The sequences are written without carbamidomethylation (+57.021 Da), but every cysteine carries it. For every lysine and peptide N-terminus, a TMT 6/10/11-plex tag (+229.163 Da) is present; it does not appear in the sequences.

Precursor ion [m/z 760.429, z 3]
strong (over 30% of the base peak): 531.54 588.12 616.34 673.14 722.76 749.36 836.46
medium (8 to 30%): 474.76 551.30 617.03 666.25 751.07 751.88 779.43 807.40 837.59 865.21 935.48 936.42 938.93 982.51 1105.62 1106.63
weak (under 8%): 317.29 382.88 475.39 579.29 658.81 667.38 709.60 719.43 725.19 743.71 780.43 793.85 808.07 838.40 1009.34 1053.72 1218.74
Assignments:
mz,ion
317.29,y(3) +AAR
551.30,y(5) +FS
666.25,y(6) +D
779.43,y(7) +L
836.46,y(8) +G
935.48,y(9) +V
1105.62,y(11) +GL
1218.74,y(12) +L
474.76,b(7)(2+)
531.54,b(8)(2+) +L
588.12,b(9)(2+) +L
616.34,b(10)(2+) +G
673.14,b(11)(2+) +L
722.76,b(12)(2+) +V
751.07,b(13)(2+) +G
807.40,b(14)(2+) +L
865.21,b(15)(2+) +D
938.93,b(16)(2+) +F
982.51,b(17)(2+) +S
667.38,y(6) iso1
780.43,y(7) iso1
837.59,y(8) iso1
936.42,y(9) iso1
1106.63,y(11) iso1
Call: APHDLANLLGLVGLDFSAAR (confidence 99%)
PTMs: only the fixed ones
Molecular formula: C100[13C]4H168N27[15N]O29
Calculated mass: 2278.2637 Da
Share of listed intensity explained: 81%
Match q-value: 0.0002
Taxon: Paratrimastix pyriformis
Measured neutral mass: 2278.265 Da
Order not shown by the fragments: A1-N7, A18-R20

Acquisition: Sample origin: Paratrimastix pyriformis. Experimental condition: material: cells; tmt channels: differential centrifugation subcellular fractions (LOPIT). Enzyme: trypsin. Instrument: Orbitrap Fusion; fragmentation: CID. Fragment tolerance: 0.5 m/z.